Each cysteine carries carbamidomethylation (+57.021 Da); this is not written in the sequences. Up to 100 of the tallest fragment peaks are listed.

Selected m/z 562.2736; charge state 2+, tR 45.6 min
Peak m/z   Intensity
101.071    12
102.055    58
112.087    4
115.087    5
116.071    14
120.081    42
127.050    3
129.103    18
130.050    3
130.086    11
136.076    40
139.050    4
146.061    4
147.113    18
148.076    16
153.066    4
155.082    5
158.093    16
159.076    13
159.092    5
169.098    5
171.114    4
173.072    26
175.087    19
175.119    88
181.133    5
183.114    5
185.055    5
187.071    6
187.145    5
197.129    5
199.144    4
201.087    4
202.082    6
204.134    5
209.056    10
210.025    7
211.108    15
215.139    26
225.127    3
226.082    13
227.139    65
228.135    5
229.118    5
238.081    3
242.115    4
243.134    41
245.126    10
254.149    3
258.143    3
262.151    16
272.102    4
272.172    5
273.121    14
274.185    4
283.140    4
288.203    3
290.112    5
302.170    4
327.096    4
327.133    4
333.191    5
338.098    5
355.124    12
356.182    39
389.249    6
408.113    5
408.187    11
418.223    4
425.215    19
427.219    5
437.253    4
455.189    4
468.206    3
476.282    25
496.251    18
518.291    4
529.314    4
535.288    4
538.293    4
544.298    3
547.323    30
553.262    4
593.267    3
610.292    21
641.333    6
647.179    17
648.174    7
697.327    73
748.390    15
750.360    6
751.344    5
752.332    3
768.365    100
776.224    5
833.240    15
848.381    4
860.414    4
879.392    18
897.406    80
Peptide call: (+42.01)-AIEASNAYSR (near certain, 99%)
Mods: acetylation on the N-terminus | Formula: C47H74N14O18 | Calculated mass: 1122.5306 Da | Share of listed intensity explained: 59% | Bond coverage: 8 of 9 | Protein: Laminin subunit alpha-5 (LAMA5, O15230) | Residues: 2518-2527 | Measured neutral mass: 1122.533 Da
Peak annotations: 175.12 is y1 +R | 262.15 is y2 +S | 425.22 is y3 +Y | 496.25 is y4 +A | 610.29 is y5 +N | 697.33 is y6 +S | 768.37 is y7 +A | 897.41 is y8 +E | 227.14 is b2 +(+42.01)-AI | 356.18 is b3 +E | 427.22 is b4 +A | 158.09 is y1-NH3 | 245.13 is y2-NH3 | 408.19 is y3-NH3 | 593.27 is y5-NH3 | 750.36 is y7-H2O | 751.34 is y7-NH3 | 879.39 is y8-H2O | 199.14 is a2 | 553.26 is precursor-H2O²⁺ | 159.08 is AS internal | 201.09 is EA internal | 202.08 is SN internal | 215.14 is IE-CO internal | 243.13 is IE internal | 273.12 is ASN internal | 102.06 is immonium E | 112.09 is immonium R-NH3 | 136.08 is immonium Y

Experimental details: Species: Homo sapiens. The sample: run type: fraction series; material: post-mortem brain tissue; clinical group: dementia; fraction: ERLIC fraction 08. The protease used was trypsin. Precursors were fragmented using HCD.